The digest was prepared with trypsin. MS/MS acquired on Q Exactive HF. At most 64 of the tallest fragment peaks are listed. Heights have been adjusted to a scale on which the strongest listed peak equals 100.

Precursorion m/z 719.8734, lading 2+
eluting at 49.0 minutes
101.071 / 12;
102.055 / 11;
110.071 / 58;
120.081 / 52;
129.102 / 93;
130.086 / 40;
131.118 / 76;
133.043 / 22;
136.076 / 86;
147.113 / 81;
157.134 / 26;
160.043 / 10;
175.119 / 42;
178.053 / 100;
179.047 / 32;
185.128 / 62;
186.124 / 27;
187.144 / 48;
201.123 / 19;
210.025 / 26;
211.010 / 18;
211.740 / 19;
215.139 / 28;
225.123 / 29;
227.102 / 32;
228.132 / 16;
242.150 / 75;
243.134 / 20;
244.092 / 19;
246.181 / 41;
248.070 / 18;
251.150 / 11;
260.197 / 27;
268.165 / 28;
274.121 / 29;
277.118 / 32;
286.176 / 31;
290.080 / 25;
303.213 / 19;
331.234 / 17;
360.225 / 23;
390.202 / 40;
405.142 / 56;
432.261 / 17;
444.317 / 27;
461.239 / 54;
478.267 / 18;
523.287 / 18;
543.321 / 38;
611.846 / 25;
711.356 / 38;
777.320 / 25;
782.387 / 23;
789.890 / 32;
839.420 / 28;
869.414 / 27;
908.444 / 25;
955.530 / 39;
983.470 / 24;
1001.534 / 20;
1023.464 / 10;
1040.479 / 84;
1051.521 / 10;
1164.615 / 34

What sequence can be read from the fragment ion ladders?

The precursor sits at m/z 719.8734 with charge 2+, so the neutral mass is 1437.732 Da.

y series, C-terminal end first, starting from the mass of water plus a proton (19.018):
y1 147.113: +128.095 = K
y2 246.181: +99.068 = V
y? 360.225: +114.044 = a mass that would fit N, or G + G
y? 523.287: +163.062 = Y
y? 711.356: +188.069 = possibly G + M, or S + T
y? 782.387: +71.031 = A
y? 869.414: +87.027 = S
y? 983.470: +114.056 = N
y? 1040.479: +57.009 = G
Difference between MH+ and the last y ion: 398.26 = residues not identified by this step

b-ion series, N-terminus onward, starting at 1.007 (a proton):
b2 185.128: +184.121 = possibly A + L/I
b3 286.176: +101.048 = T

The complement of y 1040.479 lies 113.09 from b 286.176: L/I

Putting the steps together: [184.121]TLGNSA[188.069]Y[114.044]VK. This is not a full sequence. L stands for leucine or isoleucine, which have the same mass.

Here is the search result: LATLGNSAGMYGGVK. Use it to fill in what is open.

184.121 Da is LA, whose residues add up to 184.121.
188.069 Da is GM, whose residues add up to 188.062.
114.044 Da is GG, whose residues add up to 114.043.
Total: 1437.729 Da calculated, 1437.732 Da from the precursor.

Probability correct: 99%
What each peak is: y1-H2O 129.10 | y1-NH3 130.09 | imm Y 136.08 | y1 147.11 | a2 157.13 | b2 185.13 | y2 246.18 | b3-H2O 268.17 | b3 286.18 | y4 360.23 | y5 523.29 | y7 711.36 | y8 782.39 | y9 869.41 | y10 983.47 | y11-NH3 1023.46 | y11 1040.48